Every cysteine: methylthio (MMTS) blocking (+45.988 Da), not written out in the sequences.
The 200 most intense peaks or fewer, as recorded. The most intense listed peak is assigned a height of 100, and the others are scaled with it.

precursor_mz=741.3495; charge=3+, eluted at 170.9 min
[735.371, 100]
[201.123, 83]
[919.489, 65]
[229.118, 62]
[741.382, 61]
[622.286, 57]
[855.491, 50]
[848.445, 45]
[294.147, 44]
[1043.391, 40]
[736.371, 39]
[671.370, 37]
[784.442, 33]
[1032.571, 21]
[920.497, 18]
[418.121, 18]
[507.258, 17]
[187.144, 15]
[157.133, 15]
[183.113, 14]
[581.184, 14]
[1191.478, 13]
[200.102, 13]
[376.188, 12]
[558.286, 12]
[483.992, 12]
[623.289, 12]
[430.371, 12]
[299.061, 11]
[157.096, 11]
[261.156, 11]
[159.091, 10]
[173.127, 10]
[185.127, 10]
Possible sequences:
#1 VEFSPCGNYFLAILDNVM[Oxidation]K - 99%
Modifications: oxidation on M18 | Monoisotopic mass: 2221.0258 Da | Mass error: +0.4 ppm | Matched intensity: 77% | Bond coverage: 10 of 18 | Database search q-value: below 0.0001 | Species: Saccharomyces cerevisiae | Neutral mass: 2221.027 Da
Fragment annotation:
157.133	int(LA-CO)
185.127	int(LA)
201.123	a2
229.118	b2
294.147	y2
376.188	b3
418.121	int(PCGN)
507.258	y4
558.286	y5-CH4SO
581.184	int(PCGNY)
622.286	y5
623.289	y5 13C
671.370	y6-CH4SO
735.371	y6
736.371	y6 13C
848.445	y7
855.491	y8-CH4SO
919.489	y8
920.497	y8 13C
1032.571	y9
1043.391	b9

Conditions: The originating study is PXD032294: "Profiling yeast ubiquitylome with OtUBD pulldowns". The sample was prepared from Saccharomyces cerevisiae. Conditions of this sample: material: whole cell lysate, affinity pulldown eluate; medium: YPD; time: mid-exponential phase. The peptides result from digestion with trypsin. Acquisition instrument: Q Exactive.